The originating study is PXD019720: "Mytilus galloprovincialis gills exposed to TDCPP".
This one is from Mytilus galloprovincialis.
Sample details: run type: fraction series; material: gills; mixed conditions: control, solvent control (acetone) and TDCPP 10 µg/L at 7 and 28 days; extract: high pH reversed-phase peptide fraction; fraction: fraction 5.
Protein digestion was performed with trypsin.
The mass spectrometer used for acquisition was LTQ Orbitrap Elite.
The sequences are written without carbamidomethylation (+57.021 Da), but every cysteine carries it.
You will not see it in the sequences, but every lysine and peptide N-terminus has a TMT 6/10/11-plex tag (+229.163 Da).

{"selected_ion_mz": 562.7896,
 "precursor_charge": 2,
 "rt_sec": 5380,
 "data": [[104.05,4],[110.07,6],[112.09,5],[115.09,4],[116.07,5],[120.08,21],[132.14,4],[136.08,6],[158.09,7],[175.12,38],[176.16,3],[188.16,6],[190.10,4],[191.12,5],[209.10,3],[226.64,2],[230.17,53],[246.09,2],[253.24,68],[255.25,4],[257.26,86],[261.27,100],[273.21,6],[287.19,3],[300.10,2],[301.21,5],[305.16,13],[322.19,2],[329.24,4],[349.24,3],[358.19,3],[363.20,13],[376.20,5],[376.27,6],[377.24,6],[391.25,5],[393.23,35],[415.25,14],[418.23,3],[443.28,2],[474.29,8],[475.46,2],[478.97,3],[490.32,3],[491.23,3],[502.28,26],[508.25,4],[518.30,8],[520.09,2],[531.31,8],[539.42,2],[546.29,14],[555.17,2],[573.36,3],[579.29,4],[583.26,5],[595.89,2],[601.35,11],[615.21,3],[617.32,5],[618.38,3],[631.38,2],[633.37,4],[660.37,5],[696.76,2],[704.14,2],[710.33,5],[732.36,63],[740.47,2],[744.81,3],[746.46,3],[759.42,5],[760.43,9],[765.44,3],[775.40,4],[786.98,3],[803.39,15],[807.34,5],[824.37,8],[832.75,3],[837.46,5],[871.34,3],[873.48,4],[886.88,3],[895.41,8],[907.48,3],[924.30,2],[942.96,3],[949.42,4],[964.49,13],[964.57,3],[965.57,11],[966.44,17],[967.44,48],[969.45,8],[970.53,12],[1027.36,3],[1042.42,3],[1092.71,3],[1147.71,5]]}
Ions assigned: b5 = 732.36, cleaved tag = 230.17, y1 = 175.12, y3 = 393.23, imm F = 120.08, b6 = 803.39, b2 = 415.25, b3 = 546.29, y2-NH3 = 305.16, y7 = 824.37, a3 = 518.30, y1-NH3 = 158.09, a1 = 273.21, imm R-NH3 = 112.09, b1 = 301.21, y7-NH3 = 807.34, b4 = 617.32, y6 = 710.33, y3-NH3 = 376.20, imm M = 104.05, y5 = 579.29, y4 = 508.25, a6 = 775.40, y4-NH3 = 491.23, y2 = 322.19
Best candidate: ANMADAFR
P(correct): 99%
Theoretical neutral mass: 1123.5647 Da | Share of listed intensity explained: 35% | Bond coverage: 7 of 7 | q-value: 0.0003 | Precursor neutral mass: 1123.565 Da | Stretches of unproven order: none